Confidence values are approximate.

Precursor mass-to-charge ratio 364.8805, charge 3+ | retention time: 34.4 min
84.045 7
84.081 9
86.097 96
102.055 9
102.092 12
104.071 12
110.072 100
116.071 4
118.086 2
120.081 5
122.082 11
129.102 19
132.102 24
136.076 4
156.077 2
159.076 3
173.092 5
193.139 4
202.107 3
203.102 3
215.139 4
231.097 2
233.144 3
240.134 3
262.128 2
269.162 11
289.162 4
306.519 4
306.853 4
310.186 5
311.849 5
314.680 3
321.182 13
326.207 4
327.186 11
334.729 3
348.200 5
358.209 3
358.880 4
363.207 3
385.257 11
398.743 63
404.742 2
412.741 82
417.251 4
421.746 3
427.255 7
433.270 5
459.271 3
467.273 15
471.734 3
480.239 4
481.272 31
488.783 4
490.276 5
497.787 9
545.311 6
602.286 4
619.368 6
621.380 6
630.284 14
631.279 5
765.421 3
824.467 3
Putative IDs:
1. RERVSPVHL (very high, 99%)
Mods: none
Elemental formula: C47H81N17O13
Share of listed intensity explained: 52%
Species: Homo sapiens
Precursor neutral mass: 1091.620 Da
Fragment ions:
* 84.045 = immonium E-H2O
* 86.097 = immonium L/I
* 102.055 = immonium E
* 110.072 = immonium H
* 132.102 = y1
* 233.144 = y4(2+)
* 269.162 = y2
* 314.680 = b5(2+)
* 358.880 = prec-H2O(3+)
* 363.207 = b6(2+)
* 412.741 = b7(2+)
* 481.272 = b8(2+)
* 824.467 = b7

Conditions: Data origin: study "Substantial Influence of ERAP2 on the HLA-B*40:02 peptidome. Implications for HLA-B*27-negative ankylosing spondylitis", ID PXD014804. Sample source (organism): Homo sapiens. The sample: strain: HMy2.C1R transfected with HLA-B*40:02; material: B lymphoblastoid cells; extract: HLA class I-bound peptides (W6/32 immunoaffinity, acid elution). Peptides analyzed as is, no protease digest. Fragmentation by HCD; spectra measured on Q Exactive.